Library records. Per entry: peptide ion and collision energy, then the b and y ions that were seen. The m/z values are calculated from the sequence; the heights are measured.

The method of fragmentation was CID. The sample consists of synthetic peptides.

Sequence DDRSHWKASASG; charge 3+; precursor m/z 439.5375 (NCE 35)
163.071 135 y2
194.085 3 b3++
231.061 8 b2
234.108 9 y3
237.601 14 b4++
260.640 4 y6++
306.130 239 b5++
321.140 11 y4
353.680 53 y7++
392.178 36 y5
422.209 115 y8++
463.217 142 b7++
465.725 20 y9++
474.194 37 b4
520.273 215 y6
542.252 127 b9++
543.776 86 y10++
577.771 999 b10++
601.289 29 y11++
611.253 210 b5
621.286 768 b11++
706.352 144 y7
797.333 99 b6
925.427 3 b7
930.443 1 y9

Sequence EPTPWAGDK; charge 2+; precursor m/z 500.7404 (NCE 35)
147.113 27 y1
227.103 7 b2
262.140 73 y2
319.161 481 y3
328.150 20 b3
337.169 347 y6++
387.693 416 y7++
390.198 394 y4
425.203 3 b4
436.219 28 y8++
576.278 72 y5
611.282 2 b5
673.330 999 y6
682.320 5 b6
739.341 6 b7
774.378 85 y7
854.368 34 b8
871.431 57 y8

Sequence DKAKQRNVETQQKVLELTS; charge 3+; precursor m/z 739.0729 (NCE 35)
207.098 1 y2
222.134 1 b4++
244.129 22 b2
315.166 28 b3
320.182 19 y3
364.214 6 b6++
395.239 20 y7++
421.236 8 b7++
443.261 17 b4
449.224 16 y4
470.770 72 b8++
523.298 2 y9++
535.291 105 b9++
562.308 21 y5
571.320 28 b5
585.815 116 b10++
638.343 16 y11++
649.844 142 b11++
661.377 358 y6
687.877 34 y12++
713.873 168 b12++
727.421 566 b6
777.921 147 b13++
789.472 65 y7
822.949 48 y14++
827.455 278 b14++
841.464 24 b7
883.997 510 b15++
886.979 88 y15++
917.530 58 y8
940.532 181 b8
948.518 630 b16++
951.026 96 y16++
1005.061 999 b17++
1045.589 21 y9
1050.592 2 y18++
1055.584 179 b18++
1069.575 47 b9
1146.636 44 y10
1170.623 14 b10
1275.679 16 y11
1298.681 7 b11
1426.740 2 b12
1488.790 1 y13

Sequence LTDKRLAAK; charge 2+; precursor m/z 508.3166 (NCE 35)
147.113 95 y1
215.139 106 b2
218.150 63 y2
279.690 26 y5++
289.187 68 y3
330.166 439 b3
343.737 673 y6++
364.227 31 b6++
399.745 114 b7++
401.251 999 y7++
402.271 272 y4
435.264 577 b8++
451.775 454 y8++
458.261 199 b4
558.372 206 y5
614.362 230 b5
686.467 959 y6
727.446 113 b6
798.483 205 b7
801.494 271 y7
869.520 516 b8
902.542 26 y8